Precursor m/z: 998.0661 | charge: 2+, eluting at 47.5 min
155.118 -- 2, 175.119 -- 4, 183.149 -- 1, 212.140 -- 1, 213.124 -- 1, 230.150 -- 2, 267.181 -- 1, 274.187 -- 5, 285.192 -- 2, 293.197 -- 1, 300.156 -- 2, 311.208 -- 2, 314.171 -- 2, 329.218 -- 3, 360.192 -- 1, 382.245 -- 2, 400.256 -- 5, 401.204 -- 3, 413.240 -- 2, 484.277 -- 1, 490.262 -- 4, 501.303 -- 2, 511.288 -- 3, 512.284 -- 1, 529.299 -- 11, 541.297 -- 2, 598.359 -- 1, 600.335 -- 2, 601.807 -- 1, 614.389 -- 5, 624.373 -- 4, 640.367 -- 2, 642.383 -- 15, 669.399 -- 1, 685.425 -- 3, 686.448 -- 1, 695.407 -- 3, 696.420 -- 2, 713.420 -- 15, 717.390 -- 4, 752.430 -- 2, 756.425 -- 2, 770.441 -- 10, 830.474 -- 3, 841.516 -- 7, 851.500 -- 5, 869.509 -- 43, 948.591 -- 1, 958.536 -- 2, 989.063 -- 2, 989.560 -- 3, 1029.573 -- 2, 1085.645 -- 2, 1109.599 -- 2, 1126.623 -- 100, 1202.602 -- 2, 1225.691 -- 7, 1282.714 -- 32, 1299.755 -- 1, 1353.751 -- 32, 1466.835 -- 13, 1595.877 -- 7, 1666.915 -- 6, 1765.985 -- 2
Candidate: KTVAEIAGVPAQINISEVR, probability 99%
PTMs: none
Formula: C87H151N25O28
Monoisotopic mass: 1994.1160 Da
Matched intensity: 93%
Bonds covered: 15 of 18
From protein: Small ribosomal subunit protein uS3 (rpsC, Q7MYF7)
Species: Photorhabdus laumondii
Observed mass: 1994.118 Da
Residues the ladder does not order: K1-T2, N14-I15, S16-E17
Explained peaks: 1126.62 = y10, 869.51 = b9, 1282.71 = y12, 1353.75 = y13, 642.38 = b6, 713.42 = b7, 1466.84 = y14, 529.30 = b5, 770.44 = b8, 1225.69 = y11, 841.52 = a9, 1595.88 = y15, 1666.92 = y16, 851.50 = b9-H2O, 614.39 = a6, 274.19 = y2, 400.26 = b4, 490.26 = y4, 175.12 = y1, 624.37 = b6-H2O, 717.39 = y6, 511.29 = b5-H2O, 989.56 = p-NH3^2, 695.41 = b7-H2O, 401.20 = int(TVAE), 329.22 = b3, 685.43 = a7, 830.47 = y7, 1109.60 = y10-NH3, 300.16 = int(VAE), 989.06 = p-H2O^2, 696.42 = b7-H2O iso1, 413.24 = int(VAEI), 311.21 = b3-H2O, 1029.57 = y9, 230.15 = b2, 501.30 = a5, 752.43 = b8-H2O, 958.54 = y8, 1765.99 = y17, 382.25 = b4-H2O, 314.17 = int(AEI), 213.12 = b2-NH3, 512.28 = b5-H2O iso1, 212.14 = b2-H2O

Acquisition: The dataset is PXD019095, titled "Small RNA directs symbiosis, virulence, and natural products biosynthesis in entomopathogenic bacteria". The sample is from Photorhabdus laumondii. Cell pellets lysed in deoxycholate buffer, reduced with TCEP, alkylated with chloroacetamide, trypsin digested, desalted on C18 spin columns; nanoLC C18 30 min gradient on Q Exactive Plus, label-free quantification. The protein sample was treated with trypsin for digestion.